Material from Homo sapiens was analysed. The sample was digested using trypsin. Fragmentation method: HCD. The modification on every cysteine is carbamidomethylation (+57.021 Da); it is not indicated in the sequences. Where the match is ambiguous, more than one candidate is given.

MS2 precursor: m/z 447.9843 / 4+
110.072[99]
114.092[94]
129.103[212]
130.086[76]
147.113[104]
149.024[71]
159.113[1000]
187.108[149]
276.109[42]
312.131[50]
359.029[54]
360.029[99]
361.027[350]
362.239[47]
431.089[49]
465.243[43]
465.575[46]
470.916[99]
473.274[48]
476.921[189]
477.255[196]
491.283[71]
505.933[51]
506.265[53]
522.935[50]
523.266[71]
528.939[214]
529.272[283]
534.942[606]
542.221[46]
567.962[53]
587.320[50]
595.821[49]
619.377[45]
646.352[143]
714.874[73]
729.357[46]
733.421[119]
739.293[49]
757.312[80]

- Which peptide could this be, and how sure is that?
  SVSSHTESQINKESKK [0.99]

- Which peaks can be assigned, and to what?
  110.072 H immonium; 129.103 y1-18; 130.086 y1-17; 147.113 y1; 159.113 a2; 187.108 b2; 312.131 int(SSH); 362.239 y3; 473.274 y4-18; 476.921 y12^3; 477.255 y12^3 iso1; 491.283 y4; 505.933 y13^3; 506.265 y13^3 iso1; 534.942 y14^3; 567.962 y15^3; 595.821 y10^2; 619.377 y5; 646.352 y11^2; 714.874 y12^2; 733.421 y6

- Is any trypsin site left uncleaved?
  The number of missed sites is 2: after K12 and K15.

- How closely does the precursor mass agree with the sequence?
  By calculation the m/z is 447.9826, which means an error of +3.8 ppm.

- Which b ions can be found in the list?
  b2.

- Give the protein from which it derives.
  Aurora kinase A- and ninein-interacting protein (AUNIP, Q9H7T9), residues 83 to 98.